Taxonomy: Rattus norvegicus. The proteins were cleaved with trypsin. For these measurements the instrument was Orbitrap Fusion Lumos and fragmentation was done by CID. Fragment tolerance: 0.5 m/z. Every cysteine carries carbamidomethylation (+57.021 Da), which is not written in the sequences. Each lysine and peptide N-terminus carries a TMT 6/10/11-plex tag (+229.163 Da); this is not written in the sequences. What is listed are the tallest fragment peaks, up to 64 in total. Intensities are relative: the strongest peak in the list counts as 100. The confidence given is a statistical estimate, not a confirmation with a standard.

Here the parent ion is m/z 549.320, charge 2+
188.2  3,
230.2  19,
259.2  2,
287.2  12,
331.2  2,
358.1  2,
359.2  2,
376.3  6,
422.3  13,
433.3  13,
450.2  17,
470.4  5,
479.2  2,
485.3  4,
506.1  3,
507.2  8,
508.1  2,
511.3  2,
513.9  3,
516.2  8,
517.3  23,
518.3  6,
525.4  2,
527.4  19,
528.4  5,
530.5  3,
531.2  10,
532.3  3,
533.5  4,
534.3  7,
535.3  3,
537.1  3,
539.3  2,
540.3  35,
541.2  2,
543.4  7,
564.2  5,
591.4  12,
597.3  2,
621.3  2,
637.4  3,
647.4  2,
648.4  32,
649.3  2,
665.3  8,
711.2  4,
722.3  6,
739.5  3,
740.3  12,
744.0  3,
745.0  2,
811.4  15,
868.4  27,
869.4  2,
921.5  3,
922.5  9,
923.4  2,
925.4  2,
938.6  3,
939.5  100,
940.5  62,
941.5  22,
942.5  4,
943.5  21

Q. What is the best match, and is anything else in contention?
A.
- GYGGTGK - 0.99

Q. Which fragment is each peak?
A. {"376.3": "y(1)", "433.3": "y(2)", "534.3": "y(3)", "591.4": "y(4)", "648.4": "y(5)", "811.4": "y(6)", "287.2": "b(1)", "450.2": "b(2)", "507.2": "b(3)", "564.2": "b(4)", "665.3": "b(5)", "722.3": "b(6)", "358.1": "y(1)-H2O", "516.2": "y(3)-H2O", "517.3": "y(3)-NH3", "647.4": "b(5)-H2O", "259.2": "a(1)", "422.3": "a(2)", "479.2": "a(3)", "540.3": "prec-H2O++", "508.1": "b(3) iso1", "518.3": "y(3)-NH3 iso1", "535.3": "y(3) iso1", "649.3": "y(5) iso1"}

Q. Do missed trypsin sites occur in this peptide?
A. No.

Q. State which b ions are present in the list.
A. b1, b2, b3, b4, b5 and b6.